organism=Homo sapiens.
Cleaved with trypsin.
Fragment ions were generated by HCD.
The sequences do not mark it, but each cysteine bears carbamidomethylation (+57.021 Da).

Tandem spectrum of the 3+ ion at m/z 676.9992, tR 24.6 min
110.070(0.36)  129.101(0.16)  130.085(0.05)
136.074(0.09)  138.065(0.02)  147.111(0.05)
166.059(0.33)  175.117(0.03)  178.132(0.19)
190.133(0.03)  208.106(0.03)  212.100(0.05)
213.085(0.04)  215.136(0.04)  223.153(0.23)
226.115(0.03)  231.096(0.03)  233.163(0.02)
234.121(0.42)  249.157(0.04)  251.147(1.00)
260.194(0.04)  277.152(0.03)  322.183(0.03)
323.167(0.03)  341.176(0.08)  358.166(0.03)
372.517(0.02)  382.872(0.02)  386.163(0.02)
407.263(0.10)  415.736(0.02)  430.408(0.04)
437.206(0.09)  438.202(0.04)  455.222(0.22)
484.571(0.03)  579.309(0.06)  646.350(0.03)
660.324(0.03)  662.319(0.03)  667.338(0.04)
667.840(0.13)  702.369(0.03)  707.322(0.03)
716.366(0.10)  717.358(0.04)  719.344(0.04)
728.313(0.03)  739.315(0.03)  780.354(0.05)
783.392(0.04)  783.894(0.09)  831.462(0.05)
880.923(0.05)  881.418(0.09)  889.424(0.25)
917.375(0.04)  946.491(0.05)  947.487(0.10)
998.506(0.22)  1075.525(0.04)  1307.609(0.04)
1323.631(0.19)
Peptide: LHPDKNPNNPNAHGDFLK via the M+1 peak (fairly confident)
Chemical formula: C89H134N28O27 | Matched intensity: 59% | Protein match: DnaJ homolog subfamily C member 10 (DNAJC10, Q8IXB1) | Protein positions: 62-79 | Organism: Homo sapiens | Order taken from the database: L1-H2, P3-D4, P7-N9, P10-A12, G14-D15
Assignments: 110.070 Imm-H, 129.101 y1-H2O+, 130.085 y1-NH3+, 147.111 y1+, 212.100 internal NP, 213.085 internal PD, 223.153 a2+, 251.147 b2+, 260.194 y2+, 341.176 internal PDK, 358.166 internal DKN, 407.263 y3+, 455.222 internal PDKN, 579.309 y5+, 662.319 y12++, 716.366 y6+, 719.344 y13++, 783.392 y14++, 783.894 y14++ isotope, 880.923 y16-NH3++, 881.418 y16-NH3++ isotope, 889.424 y16++, 998.506 y9+, 1323.631 y12+